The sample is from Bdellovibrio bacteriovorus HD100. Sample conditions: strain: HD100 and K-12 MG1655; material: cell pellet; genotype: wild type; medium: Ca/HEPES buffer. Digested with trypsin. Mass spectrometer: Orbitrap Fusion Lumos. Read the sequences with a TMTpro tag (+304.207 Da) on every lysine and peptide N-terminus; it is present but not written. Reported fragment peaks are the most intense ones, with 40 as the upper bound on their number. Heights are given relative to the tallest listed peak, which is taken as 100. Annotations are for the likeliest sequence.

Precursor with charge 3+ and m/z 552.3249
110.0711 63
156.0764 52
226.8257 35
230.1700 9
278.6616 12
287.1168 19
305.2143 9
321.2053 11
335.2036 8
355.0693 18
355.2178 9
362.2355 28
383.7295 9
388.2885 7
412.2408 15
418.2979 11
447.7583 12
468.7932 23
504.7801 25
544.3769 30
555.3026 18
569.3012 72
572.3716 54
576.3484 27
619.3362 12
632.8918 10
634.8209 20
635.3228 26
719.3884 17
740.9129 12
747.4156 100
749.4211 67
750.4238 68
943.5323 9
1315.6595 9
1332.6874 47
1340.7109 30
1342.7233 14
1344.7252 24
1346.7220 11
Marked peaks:
mz,ion
576.3484,b5^2
468.7932,y5^2
719.3884,b4
619.3362,y8^2
418.2979,b1
632.8918,b6^2
305.2143,whole tag
Suggested sequence: LGEDKISER
Probability: 90%
Formula: C59[13C]14H125N15[15N]4O23; Monoisotopic mass: 1653.9547 Da; Explained intensity: 10%; Taxon: Bdellovibrio bacteriovorus; Order taken from the database: G2-D4, S7-R9